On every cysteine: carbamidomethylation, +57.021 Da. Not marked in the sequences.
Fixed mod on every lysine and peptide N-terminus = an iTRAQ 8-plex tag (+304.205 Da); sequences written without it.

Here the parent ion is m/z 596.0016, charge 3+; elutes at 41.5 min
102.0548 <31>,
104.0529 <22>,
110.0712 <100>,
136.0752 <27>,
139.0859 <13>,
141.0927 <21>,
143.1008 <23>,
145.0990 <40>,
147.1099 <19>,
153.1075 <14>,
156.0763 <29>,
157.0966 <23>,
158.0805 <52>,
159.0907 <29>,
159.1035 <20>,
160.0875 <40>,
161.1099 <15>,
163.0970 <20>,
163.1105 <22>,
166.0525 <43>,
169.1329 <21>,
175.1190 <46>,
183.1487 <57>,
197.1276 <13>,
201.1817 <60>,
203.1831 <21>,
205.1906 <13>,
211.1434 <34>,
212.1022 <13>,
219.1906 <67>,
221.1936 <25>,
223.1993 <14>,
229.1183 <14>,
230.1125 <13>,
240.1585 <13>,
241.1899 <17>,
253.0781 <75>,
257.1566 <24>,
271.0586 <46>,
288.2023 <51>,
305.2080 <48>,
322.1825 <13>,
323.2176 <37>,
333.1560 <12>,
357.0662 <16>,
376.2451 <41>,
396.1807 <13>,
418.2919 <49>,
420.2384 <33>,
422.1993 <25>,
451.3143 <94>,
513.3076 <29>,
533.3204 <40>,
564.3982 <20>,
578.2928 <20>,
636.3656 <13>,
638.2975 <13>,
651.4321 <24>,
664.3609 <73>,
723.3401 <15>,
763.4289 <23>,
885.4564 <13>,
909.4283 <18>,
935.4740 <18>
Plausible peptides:
* DLMVGDEASKL: 90%
PTMs: only the fixed ones; Theoretical neutral mass: 1784.9804 Da; Explained intensity: 15%; Backbone bonds with an ion: 7 of 10; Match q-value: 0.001; Protein: Actin-related protein 2 (C7M84_010623, A0A423T3P0); Residues: 54-64; Taxon: Penaeus vannamei; Observed mass: 1784.983 Da; Termini: one end was not made by the enzyme; Order not fixed by the main ion series: G5-D6, E7-A8, K10-L11
Annotation: E immonium (102.0548), M immonium (104.0529), b1 (420.2384), b2 (533.3204), y2 (564.3982), a3 (636.3656), y3 (651.4321), b3 (664.3609), b4 (763.4289), b6 (935.4740)

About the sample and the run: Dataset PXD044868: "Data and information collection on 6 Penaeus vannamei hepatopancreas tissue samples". The sample analysed here came from Penaeus vannamei. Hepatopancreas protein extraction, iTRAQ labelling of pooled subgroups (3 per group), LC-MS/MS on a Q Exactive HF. Sample details: material: hepatopancreas; treatment: white spot syndrome virus infection; time: 12 h post infection. Peptides were produced with trypsin as the protease. Run on Q Exactive HF.